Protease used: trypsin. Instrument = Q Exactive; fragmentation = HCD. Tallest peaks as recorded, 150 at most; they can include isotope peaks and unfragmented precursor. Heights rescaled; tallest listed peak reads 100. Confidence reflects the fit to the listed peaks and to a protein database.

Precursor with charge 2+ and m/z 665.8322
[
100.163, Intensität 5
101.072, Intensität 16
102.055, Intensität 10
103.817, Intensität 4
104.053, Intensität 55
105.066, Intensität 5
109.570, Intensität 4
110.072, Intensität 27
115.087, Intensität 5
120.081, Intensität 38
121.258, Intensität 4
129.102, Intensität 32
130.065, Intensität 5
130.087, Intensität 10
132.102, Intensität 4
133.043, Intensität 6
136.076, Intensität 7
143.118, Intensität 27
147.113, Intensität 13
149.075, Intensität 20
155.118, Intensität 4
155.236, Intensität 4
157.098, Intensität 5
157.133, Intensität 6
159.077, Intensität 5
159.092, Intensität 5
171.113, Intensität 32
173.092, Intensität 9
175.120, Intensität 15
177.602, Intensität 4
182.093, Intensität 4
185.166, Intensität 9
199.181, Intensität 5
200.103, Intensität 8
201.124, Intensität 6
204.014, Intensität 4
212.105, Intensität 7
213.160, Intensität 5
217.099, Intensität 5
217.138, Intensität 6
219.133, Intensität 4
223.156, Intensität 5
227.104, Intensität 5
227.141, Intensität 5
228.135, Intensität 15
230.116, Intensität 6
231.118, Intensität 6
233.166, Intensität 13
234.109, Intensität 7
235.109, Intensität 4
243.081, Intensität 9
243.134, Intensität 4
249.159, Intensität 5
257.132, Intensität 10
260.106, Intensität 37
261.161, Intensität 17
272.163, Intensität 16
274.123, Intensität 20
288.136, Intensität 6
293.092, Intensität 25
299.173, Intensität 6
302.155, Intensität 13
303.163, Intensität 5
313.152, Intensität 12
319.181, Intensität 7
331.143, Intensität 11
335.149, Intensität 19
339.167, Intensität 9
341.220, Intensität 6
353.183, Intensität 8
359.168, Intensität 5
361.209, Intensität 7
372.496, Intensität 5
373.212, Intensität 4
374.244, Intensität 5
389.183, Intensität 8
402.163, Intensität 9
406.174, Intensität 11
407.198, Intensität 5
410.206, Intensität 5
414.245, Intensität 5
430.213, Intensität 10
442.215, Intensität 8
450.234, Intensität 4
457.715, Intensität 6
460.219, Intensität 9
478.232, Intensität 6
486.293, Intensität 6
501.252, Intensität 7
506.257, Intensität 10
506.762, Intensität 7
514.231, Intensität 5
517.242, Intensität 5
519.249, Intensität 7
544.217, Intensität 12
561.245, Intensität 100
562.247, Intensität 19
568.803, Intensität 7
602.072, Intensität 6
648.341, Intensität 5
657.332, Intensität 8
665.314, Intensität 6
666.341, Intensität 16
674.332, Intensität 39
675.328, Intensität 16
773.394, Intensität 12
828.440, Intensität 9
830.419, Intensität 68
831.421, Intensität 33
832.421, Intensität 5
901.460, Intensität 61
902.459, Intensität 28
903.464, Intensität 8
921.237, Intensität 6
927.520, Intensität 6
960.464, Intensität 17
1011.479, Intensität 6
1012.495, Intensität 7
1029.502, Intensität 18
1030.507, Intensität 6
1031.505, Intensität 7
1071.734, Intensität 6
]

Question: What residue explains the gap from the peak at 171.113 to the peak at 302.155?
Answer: A difference of 131.042 is observed; it matches methionine (M), residue mass 131.040.

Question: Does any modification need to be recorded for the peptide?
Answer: Yes: carbamidomethylation on C11.

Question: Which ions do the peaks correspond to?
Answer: 175.120 is y1; 335.149 is y2; 561.245 is y4; 674.332 is y5; 773.394 is y6; 830.419 is y7; 901.460 is y8; 1029.502 is y9; 171.113 is b2; 302.155 is b3; 430.213 is b4; 501.252 is b5; 657.332 is b7; 544.217 is y4-17; 407.198 is y7-17^2; 1012.495 is y9-17; 506.257 is y9-18^2; 143.118 is a2; 129.102 is internal-GV-28; 157.098 is internal-GV; 185.166 is internal-VI-28; 200.103 is internal-QA; 213.160 is internal-VI; 227.104 is internal-PE; 228.135 is internal-AGV; 231.118 is internal-VM; 260.106 is internal-MQ; 331.143 is internal-MQA; 341.220 is internal-AGVI; 101.072 is imm. Q; 102.055 is imm. E; 104.053 is imm. M; 133.043 is imm. C(cam); 506.762 is y9-18^2 iso1; 562.247 is y4 iso1; 831.421 is y7 iso1; 832.421 is y7 iso2; 902.459 is y8 iso1; 903.464 is y8 iso2; 1030.507 is y9 iso1; 1031.505 is y9 iso2

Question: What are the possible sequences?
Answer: AVMQAGVIPEC(+57.02)R
Confidence: 99%
Other possibilities: none in contention

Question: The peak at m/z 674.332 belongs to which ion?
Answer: mz=674.332; ion=y5; description=the last 5 residues (IPECR), charge 1+

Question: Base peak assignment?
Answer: The ion observed at m/z 561.245 is y4. It represents the last 4 residues (PECR), charge 1+.

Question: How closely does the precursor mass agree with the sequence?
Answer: Theoretical m/z 665.8339; mass error -2.6 ppm.

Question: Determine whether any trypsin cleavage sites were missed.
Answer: Count: 0.